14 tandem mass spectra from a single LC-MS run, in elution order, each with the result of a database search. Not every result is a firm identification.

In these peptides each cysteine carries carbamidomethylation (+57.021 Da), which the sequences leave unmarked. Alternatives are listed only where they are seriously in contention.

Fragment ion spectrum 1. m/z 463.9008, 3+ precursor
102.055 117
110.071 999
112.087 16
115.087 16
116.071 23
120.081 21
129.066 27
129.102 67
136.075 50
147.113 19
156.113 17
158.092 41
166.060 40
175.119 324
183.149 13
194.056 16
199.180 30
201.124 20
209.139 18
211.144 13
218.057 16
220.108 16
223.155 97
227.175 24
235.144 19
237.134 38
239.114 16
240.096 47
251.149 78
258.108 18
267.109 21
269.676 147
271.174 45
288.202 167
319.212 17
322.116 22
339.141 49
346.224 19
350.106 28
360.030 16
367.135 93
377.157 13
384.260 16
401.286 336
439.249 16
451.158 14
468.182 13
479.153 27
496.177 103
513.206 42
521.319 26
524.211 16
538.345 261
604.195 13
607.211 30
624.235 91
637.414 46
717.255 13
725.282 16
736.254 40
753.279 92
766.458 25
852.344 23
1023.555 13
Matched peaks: no assignments
Proposed peptides: unidentified

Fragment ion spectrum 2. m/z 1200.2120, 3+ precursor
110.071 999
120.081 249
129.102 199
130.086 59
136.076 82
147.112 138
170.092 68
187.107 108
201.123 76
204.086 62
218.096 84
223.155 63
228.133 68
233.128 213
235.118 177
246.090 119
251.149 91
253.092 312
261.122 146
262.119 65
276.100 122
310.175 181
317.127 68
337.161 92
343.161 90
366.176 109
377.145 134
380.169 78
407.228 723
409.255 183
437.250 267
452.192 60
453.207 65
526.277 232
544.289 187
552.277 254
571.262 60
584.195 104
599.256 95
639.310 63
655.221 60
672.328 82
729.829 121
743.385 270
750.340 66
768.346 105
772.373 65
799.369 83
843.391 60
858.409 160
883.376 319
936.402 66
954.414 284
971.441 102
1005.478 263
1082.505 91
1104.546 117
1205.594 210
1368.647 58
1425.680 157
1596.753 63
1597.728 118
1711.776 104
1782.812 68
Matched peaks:
147.112  y1+ +K
310.175  y2+ +Y
407.228  y3+ +P
544.289  y4+ +H
743.385  y6+ +AQ
858.409  y7+ +D
1005.478  y8+ +F
1104.546  y9+ +V
1205.594  y10+ +T
1368.647  y11+ +Y
1425.680  y12+ +G
1597.728  y14+ +GN(+0.98)
799.369  y14++
1711.776  y15+ +N
1782.812  y16+ +A
187.107  b2+ +VS
437.250  b4+ +IH
552.277  b5+ +D
639.310  b6+ +S
768.346  b7+ +E
883.376  b8+ +D
954.414  b9+ +A
1082.505  b10+ +K
729.829  b13++ +FND
843.391  b15++ +IN
129.102  y1-H2O+
130.086  y1-NH3+
526.277  y4-H2O+
750.340  b7-H2O+
936.402  b9-H2O+
409.255  a4+
201.123  internal SI
218.096  internal NM-CO
223.155  internal IH-CO
228.133  internal IN
233.128  internal PY-CO
235.118  internal HP
246.090  internal NM
251.149  internal IH
253.092  internal HD
261.122  internal PY
262.119  internal FN
317.127  internal NMA
337.161  internal AQH
343.161  internal NDI
366.176  internal IHD
377.145  internal FND
452.192  internal DAQH
453.207  internal SIHD
110.071  imm(H)
120.081  imm(F)
136.076  imm(Y)
Proposed peptides:
1. VSIHDSEDAKFNDINMANGN(+0.98)GYTVFDAQHPYK (probable)
2. VSIHDSEDAKFNDINMAN(+0.98)GNGYTVFDAQHPYK (unlikely)

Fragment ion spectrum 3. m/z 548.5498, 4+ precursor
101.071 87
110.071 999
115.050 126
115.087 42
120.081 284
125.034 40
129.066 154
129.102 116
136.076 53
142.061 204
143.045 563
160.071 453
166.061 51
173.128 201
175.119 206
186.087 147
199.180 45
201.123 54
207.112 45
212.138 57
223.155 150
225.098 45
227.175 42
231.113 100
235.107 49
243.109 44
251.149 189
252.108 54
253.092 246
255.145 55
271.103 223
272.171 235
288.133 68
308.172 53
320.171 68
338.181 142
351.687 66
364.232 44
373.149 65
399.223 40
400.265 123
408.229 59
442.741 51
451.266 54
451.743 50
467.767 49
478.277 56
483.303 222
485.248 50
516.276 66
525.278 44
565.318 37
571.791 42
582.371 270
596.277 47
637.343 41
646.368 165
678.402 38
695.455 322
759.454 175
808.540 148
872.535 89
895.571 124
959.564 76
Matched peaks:
175.119  y1+ +R
272.171  y2+ +P
400.265  y3+ +K
646.368  y5+ +VM(+15.99)
759.454  y6+ +I
872.535  y7+ +I
959.564  y8+ +S
143.045  b2+ +(+27.99)-GG
271.103  b3+ +Q
255.145  y2-NH3+
483.303  y4-CH4SO+
582.371  y5-CH4SO+
695.455  y6-CH4SO+
808.540  y7-CH4SO+
895.571  y8-CH4SO+
125.034  b2-H2O+
253.092  b3-H2O+
115.050  a2+
243.109  a3+
173.128  internal SL-CO
186.087  internal GQ
199.180  internal IL-CO
201.123  internal SL
207.112  internal FS-CO
223.155  internal LH-CO
225.098  internal HS
227.175  internal IL
235.107  internal FS
251.149  internal LH
252.108  internal NH
320.171  internal SLH-H2O
338.181  internal SLH
364.232  internal LHI
451.266  internal SLHI
478.277  internal HILN
485.248  internal FSLH
101.071  imm(Q)
110.071  imm(H)
120.081  imm(F)
Proposed peptides:
1. (+27.99)-GGQFSLHILNHSIIVM(+15.99)KPR (likely)

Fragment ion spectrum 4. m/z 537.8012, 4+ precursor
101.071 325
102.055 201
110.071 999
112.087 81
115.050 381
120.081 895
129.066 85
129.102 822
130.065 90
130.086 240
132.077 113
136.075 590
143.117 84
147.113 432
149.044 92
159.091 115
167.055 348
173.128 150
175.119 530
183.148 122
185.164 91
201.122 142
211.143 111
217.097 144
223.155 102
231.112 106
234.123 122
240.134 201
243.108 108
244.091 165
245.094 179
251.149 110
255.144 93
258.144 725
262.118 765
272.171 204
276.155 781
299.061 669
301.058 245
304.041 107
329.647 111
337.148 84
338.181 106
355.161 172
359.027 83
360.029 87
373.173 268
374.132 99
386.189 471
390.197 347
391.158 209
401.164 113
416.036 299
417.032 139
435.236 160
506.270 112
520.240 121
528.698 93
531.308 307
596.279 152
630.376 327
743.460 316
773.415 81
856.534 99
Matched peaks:
175.119  y1+ +R
272.171  y2+ +P
531.308  y4+ +MK
630.376  y5+ +V
743.460  y6+ +I
856.534  y7+ +I
115.050  b2+ +GG
244.091  b3+ +Q(+0.98)
391.158  b4+ +F
255.144  y2-NH3+
374.132  b4-NH3+
338.181  internal SLH
110.071  imm(H)
112.087  imm(R-NH3)
120.081  imm(F)
Proposed peptides:
1. GGQ(+0.98)FSLHILNHSIIVMKPR (possible)
2. GGQFSLHILNHSIIVMKPR as its M+1 isotope (unlikely)
3. GGQFSLHILN(+0.98)HSIIVMKPR (unlikely)

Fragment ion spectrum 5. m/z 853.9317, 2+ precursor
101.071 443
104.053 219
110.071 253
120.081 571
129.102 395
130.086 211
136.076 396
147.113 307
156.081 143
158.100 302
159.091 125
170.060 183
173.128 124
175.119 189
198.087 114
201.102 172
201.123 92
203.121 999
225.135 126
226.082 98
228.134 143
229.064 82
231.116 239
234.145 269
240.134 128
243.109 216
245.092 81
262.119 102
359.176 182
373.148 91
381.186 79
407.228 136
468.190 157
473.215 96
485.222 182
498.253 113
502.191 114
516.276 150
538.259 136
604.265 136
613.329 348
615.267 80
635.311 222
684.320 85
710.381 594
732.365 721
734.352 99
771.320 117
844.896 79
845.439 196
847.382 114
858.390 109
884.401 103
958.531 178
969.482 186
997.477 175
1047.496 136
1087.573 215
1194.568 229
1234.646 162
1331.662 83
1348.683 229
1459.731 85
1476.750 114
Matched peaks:
147.113  y1+ +K
234.145  y2+ +S
516.276  y5+ +PGQ
613.329  y6+ +P
710.381  y7+ +P
1087.573  y10+ +E(+21.98)LL
1234.646  y11+ +F
1348.683  y12+ +N
1476.750  y13+ +Q
231.116  b2+ +MV
359.176  b3+ +Q
473.215  b4+ +N
884.401  b7+ +FE(+21.98)L
997.477  b8+ +L
129.102  y1-H2O+
130.086  y1-NH3+
1331.662  y12-NH3+
1459.731  y13-NH3+
203.121  a2+
969.482  a8+
228.134  internal VQ
243.109  internal QN
262.119  internal NF
101.071  imm(Q)
104.053  imm(M)
120.081  imm(F)
Proposed peptides:
1. MVQNFELLPPPGQSK, carrying a sodium ion in place of a proton (+21.982 Da) at an undetermined site (probable)

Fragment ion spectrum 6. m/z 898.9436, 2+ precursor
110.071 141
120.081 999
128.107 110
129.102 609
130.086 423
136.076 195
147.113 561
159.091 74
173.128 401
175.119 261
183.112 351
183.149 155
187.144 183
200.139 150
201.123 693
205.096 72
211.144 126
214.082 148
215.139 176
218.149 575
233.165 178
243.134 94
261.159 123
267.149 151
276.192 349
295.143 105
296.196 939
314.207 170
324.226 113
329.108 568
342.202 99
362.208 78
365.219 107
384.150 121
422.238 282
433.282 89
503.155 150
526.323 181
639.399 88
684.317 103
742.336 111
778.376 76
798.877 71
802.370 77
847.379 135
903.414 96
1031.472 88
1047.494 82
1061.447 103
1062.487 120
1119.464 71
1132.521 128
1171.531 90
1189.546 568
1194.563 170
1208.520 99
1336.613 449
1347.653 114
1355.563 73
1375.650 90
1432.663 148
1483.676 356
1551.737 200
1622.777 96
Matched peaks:
147.113  y1+ +K
218.149  y2+ +A
365.219  y3+ +F
422.238  y4+ +G
802.370  y8+
903.414  y9+ +T
1031.472  y10+ +Q
1132.521  y11+ +T
1189.546  y12+ +G
1336.613  y13+ +F
1483.676  y14+ +F
742.336  y14++
798.877  y15++ +I
201.123  b2+ +VT
314.207  b3+ +I
1375.650  b13+
1432.663  b14+ +G
129.102  y1-H2O+
130.086  y1-NH3+
200.139  y2-H2O+
1171.531  y12-H2O+
183.112  b2-H2O+
296.196  b3-H2O+
173.128  a2+
1347.653  a13+
187.144  internal TI-CO
205.096  internal FG
215.139  internal TI
233.165  internal IF-CO
261.159  internal IF
267.149  internal FF-CO
295.143  internal FF
362.208  internal TIF
120.081  imm(F)
Proposed peptides:
1. VTIFFGTQTGTAEGFAK with a sodium ion in place of a proton (+21.982 Da) (unlocalised) (probable)

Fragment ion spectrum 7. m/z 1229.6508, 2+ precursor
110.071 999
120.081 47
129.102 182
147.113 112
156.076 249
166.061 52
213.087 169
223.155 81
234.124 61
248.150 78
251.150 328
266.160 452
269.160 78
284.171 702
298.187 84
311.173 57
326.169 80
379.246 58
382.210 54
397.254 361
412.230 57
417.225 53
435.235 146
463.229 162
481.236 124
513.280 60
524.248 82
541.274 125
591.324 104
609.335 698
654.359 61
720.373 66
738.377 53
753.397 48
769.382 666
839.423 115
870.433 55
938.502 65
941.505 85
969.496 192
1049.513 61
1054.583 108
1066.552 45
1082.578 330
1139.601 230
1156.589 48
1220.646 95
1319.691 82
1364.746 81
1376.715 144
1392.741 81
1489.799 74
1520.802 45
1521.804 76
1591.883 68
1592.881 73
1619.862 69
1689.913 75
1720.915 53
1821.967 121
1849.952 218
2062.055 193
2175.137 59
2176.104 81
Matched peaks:
147.113  y1+ +K
284.171  y2+ +H
397.254  y3+ +L
609.335  y5+ +PD
738.377  y6+ +E
839.423  y7+ +T
938.502  y8+ +V
1066.552  y9+ +Q
1319.691  y12+ +PGV
1376.715  y13+ +G
1489.799  y14+ +L
1689.913  y16+ +TV
298.187  b2+ +(+27.99)-LR
412.230  b3+ +N
541.274  b4+ +E
654.359  b5+ +L
769.382  b6+ +D
870.433  b7+ +T
969.496  b8+ +V
1082.578  b9+ +L
1139.601  b10+ +G
1392.741  b13+ +PGV
1520.802  b14+ +Q
1619.862  b15+ +V
1720.915  b16+ +T
1849.952  b17+ +E
2062.055  b19+ +PD
2175.137  b20+ +L
1156.589  b21++ +H
129.102  y1-H2O+
266.160  y2-H2O+
379.246  y3-H2O+
591.324  y5-H2O+
720.373  y6-H2O+
1049.513  y9-NH3+
524.248  b4-NH3+
513.280  a4+
941.505  a8+
1054.583  a9+
1364.746  a13+
1591.883  a15+
1821.967  a17+
1220.646  precursor-H2O++
213.087  internal PD
223.155  internal LH-CO
251.150  internal LH
311.173  internal GPGV
326.169  internal PDL
382.210  internal PGVQ
463.229  internal PDLH
110.071  imm(H)
1521.804  b14+ 13C
1592.881  a15+ 13C
Proposed peptides:
1. (+27.99)-LRNELDTVLGPGVQVTEPDLHK (possible)
2. (+27.99)-LRNEIDTVLGPGVQVTEPDLHK (possible)

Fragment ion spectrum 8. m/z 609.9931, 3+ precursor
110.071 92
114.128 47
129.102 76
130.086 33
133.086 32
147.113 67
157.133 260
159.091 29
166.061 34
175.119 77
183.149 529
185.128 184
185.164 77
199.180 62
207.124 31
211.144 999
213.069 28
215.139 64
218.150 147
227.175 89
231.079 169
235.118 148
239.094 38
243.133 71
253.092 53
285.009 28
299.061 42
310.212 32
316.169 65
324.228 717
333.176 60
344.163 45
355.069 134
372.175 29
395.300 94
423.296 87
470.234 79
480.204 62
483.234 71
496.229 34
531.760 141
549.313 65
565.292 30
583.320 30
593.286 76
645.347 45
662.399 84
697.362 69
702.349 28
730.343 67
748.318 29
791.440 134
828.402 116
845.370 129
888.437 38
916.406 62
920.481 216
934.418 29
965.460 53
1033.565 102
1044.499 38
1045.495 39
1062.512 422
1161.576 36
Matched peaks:
147.113  y1+ +K
218.150  y2+ +A
333.176  y3+ +D
470.234  y4+ +H
583.320  y5+ +L
697.362  y6+ +N
828.402  y7+ +M
965.460  y8+ +H
483.234  y8++
1062.512  y9+ +P
531.760  y9++
1161.576  y10+ +V
231.079  b2+ +(+27.99)-MA
344.163  b3+ +I
129.102  y1-H2O+
130.086  y1-NH3+
1044.499  y9-H2O+
1045.495  y9-NH3+
213.069  b2-H2O+
316.169  a3+
310.212  internal LVP
324.228  internal IPL
423.296  internal PLLV
480.204  internal PHMN
496.229  internal HMNL
593.286  internal PHMNL
730.343  internal PHMNLH
110.071  imm(H)
Proposed peptides:
1. (+27.99)-MAIPLLVPHMNLHDAK (probable)

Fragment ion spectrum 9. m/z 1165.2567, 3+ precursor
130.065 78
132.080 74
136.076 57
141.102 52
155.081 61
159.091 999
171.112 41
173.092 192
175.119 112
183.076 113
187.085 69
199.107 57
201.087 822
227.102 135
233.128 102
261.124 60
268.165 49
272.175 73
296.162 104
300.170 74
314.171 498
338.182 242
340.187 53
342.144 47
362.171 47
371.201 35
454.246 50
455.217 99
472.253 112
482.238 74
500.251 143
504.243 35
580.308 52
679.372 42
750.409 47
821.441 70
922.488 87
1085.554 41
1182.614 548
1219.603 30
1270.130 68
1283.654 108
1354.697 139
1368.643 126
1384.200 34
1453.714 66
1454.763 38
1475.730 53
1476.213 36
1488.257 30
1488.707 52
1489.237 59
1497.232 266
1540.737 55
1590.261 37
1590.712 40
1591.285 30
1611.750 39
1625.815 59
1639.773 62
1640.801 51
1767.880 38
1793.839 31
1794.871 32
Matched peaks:
175.119  y1+ +R
338.182  y2+ +Y
580.308  y4+ +LE
679.372  y5+ +V
340.187  y5++
750.409  y6+ +A
821.441  y7+ +A
922.488  y8+ +T
1085.554  y9+ +Y
1182.614  y10+ +P
1283.654  y11+ +T
1354.697  y12+ +A
1625.815  y15+ +TAV
1219.603  y22++
1270.130  y23++ +T
1384.200  y25++ +LD
1497.232  y27++ +PE
1590.261  y28++ +W
201.087  b2+ +EA
314.171  b3+ +L
500.251  b4+ +W
1488.257  y27-H2O++
1488.707  y27-NH3++
183.076  b2-H2O+
296.162  b3-H2O+
482.238  b4-H2O+
173.092  a2+
472.253  a4+
171.112  internal AV
199.107  internal TP
227.102  internal PE
233.128  internal PY-CO
261.124  internal PY
272.175  internal LW-CO
300.170  internal LW
362.171  internal TPY
504.243  internal PYTAA
136.076  imm(Y)
159.091  imm(W)
Proposed peptides:
1. EALWPELDTILREEGDTAVATPYTAAVLEYR as its M+1 isotope (confident)

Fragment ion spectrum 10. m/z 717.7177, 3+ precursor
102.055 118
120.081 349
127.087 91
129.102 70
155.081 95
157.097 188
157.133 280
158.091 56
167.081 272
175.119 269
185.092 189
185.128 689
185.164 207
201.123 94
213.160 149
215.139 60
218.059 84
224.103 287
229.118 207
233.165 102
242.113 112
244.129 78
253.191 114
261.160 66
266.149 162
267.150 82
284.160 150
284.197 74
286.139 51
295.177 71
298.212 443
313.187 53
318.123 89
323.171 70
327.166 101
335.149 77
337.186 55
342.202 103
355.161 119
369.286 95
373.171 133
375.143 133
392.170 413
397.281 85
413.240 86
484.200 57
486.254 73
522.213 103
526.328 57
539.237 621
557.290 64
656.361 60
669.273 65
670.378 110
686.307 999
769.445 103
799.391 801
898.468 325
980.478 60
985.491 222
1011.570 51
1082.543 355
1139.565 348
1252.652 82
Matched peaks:
175.119  y1+ +R
335.149  y2+ +C
392.170  y3+ +G
539.237  y4+ +F
686.307  y5+ +F
799.391  y6+ +L
985.491  y8+ +SV
1082.543  y9+ +P
1139.565  y10+ +G
1252.652  y11+ +L
185.128  b2+ +LA
298.212  b3+ +L
397.281  b4+ +V
526.328  b5+ +E
670.378  b7+ +SG
769.445  b8+ +V
1011.570  b10+ +EL
158.091  y1-NH3+
318.123  y2-NH3+
375.143  y3-NH3+
522.213  y4-NH3+
157.133  a2+
369.286  a4+
127.087  internal GP-CO
129.102  internal GV-CO
155.081  internal GP
157.097  internal GV
167.081  internal PS-H2O
185.092  internal PS
185.164  internal LV-CO
201.123  internal VE-CO
213.160  internal LV
218.059  internal GC
224.103  internal GPS-H2O
229.118  internal VE
233.165  internal LF-CO
242.113  internal GPS
244.129  internal SGV
261.160  internal LF
266.149  internal PSV-H2O
284.160  internal PSV
284.197  internal ALV
286.139  internal GVE
342.202  internal LVE
373.171  internal VESG
413.240  internal ALVE
102.055  imm(E)
120.081  imm(F)
Proposed peptides:
1. LALVESGVELGPSVLFFGCR as its M+1 isotope (confident)

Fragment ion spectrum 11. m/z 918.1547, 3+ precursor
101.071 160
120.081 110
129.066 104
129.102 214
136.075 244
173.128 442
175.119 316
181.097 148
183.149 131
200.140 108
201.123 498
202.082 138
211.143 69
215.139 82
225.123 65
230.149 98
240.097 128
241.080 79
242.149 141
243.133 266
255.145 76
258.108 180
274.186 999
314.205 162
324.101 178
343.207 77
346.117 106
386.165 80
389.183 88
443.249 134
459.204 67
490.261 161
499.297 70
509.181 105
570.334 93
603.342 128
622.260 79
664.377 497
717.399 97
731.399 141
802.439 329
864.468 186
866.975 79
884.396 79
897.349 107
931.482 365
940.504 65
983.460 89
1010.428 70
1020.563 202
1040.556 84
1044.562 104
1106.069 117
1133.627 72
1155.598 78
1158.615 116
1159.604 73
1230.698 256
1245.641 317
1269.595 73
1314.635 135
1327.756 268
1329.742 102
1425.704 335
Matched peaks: no assignments
Proposed peptides: none found

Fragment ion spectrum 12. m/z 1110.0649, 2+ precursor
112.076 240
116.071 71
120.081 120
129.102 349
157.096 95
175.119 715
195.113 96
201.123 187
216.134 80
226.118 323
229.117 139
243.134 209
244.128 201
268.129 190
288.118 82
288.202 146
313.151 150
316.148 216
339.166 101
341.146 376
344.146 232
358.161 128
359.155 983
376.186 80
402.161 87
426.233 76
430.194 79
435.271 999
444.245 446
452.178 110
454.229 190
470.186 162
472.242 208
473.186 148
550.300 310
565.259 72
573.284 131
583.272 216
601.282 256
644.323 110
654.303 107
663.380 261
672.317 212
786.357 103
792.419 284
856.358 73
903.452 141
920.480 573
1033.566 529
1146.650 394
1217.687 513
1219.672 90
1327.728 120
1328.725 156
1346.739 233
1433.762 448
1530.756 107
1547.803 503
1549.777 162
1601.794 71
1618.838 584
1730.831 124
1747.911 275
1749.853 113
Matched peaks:
175.119  y1+ +R
288.202  y2+ +L
435.271  y3+ +F
550.300  y4+ +D
663.380  y5+ +I
792.419  y6+ +E
920.480  y7+ +Q
1033.566  y8+ +I
1146.650  y9+ +L
1217.687  y10+ +A
1346.739  y11+ +E
1433.762  y12+ +S
1547.803  y13+ +N
1618.838  y14+ +A
157.096  b1+ +(+27.99)-K
244.128  b2+ +S
359.155  b3+ +D
472.242  b4+ +L
601.282  b5+ +E
672.317  b6+ +A
786.357  b7+ +N
903.452  y7-NH3+
1328.725  y11-H2O+
226.118  b2-H2O+
341.146  b3-H2O+
454.229  b4-H2O+
583.272  b5-H2O+
654.303  b6-H2O+
856.358  b8-NH3+
129.102  a1+
216.134  a2+
444.245  a4+
573.284  a5+
644.323  a6+
201.123  internal DL-CO
229.117  internal DL
243.134  internal LE
288.118  internal SEA
316.148  internal SDL
358.161  internal DLE
376.186  internal IDF
402.161  internal EANS
120.081  imm(F)
Proposed peptides:
1. (+27.99)-KSDLEANSEALIQEIDFLR (probable)

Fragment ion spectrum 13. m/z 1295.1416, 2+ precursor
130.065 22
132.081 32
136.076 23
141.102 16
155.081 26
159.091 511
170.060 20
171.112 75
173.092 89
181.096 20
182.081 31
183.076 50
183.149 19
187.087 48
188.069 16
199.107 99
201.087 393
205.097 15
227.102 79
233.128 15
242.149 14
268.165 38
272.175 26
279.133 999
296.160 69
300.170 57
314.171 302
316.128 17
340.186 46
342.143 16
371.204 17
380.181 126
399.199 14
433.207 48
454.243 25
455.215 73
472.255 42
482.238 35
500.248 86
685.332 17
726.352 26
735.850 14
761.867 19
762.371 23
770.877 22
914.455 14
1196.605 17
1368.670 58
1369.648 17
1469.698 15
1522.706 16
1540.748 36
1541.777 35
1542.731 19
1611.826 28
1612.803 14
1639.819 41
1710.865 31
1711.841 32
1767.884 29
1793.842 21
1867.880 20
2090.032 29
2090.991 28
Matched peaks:
182.081  y1+ +Y
279.133  y2+ +P
380.181  y3+ +T
2090.032  y19+
201.087  b2+ +EA
314.171  b3+ +L
500.248  b4+ +W
726.352  b6+ +PE
433.207  y4-H2O+
183.076  b2-H2O+
296.160  b3-H2O+
482.238  b4-H2O+
173.092  a2+
472.255  a4+
171.112  internal AV
181.096  internal TP-H2O
199.107  internal TP
227.102  internal PE
242.149  internal AVA
272.175  internal LW-CO
300.170  internal LW
340.186  internal PEL
371.204  internal ALW
455.215  internal PELD
136.076  imm(Y)
159.091  imm(W)
Proposed peptides:
1. EALWPELDTILREEGDTAVATPY (probable)

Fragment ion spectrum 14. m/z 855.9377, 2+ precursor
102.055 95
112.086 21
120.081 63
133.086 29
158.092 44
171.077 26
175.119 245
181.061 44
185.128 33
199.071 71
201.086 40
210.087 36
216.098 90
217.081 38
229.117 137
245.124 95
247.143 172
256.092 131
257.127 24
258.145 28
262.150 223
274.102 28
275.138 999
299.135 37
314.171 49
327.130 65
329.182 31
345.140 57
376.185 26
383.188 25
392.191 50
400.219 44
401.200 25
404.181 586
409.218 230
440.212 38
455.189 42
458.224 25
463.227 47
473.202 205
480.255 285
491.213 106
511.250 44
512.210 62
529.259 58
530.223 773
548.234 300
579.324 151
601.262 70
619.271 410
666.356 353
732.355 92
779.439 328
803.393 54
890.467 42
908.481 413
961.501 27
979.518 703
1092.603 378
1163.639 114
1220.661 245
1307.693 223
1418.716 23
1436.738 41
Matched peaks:
175.119  y1+ +R
262.150  y2+ +S
409.218  y3+ +F
480.255  y4+ +A
579.324  y5+ +V
666.356  y6+ +S
779.439  y7+ +L
908.481  y8+ +E
979.518  y9+ +A
1092.603  y10+ +L
1163.639  y11+ +A
1220.661  y12+ +G
1307.693  y13+ +S
1436.738  y14+ +E
275.138  b2+ +(+27.99)-FV
404.181  b3+ +E
491.213  b4+ +S
548.234  b5+ +G
619.271  b6+ +A
732.355  b7+ +L
803.393  b8+ +A
158.092  y1-NH3+
245.124  y2-NH3+
392.191  y3-NH3+
463.227  y4-NH3+
890.467  y8-H2O+
961.501  y9-H2O+
1418.716  y14-H2O+
257.127  b2-H2O+
473.202  b4-H2O+
530.223  b5-H2O+
601.262  b6-H2O+
247.143  a2+
376.185  a3+
185.128  internal AL
199.071  internal ES-H2O
201.086  internal AE
216.098  internal SGA
217.081  internal ES
229.117  internal VE
256.092  internal ESG-H2O
258.145  internal SVA
274.102  internal ESG
314.171  internal LAE
329.182  internal SGAL
345.140  internal ESGA
401.200  internal AELS
102.055  imm(E)
112.086  imm(R-NH3)
120.081  imm(F)
Proposed peptides:
1. (+27.99)-FVESGALAELSVAFSR (probable)

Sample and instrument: Protease: trypsin. Measurements were performed with Q Exactive as the instrument.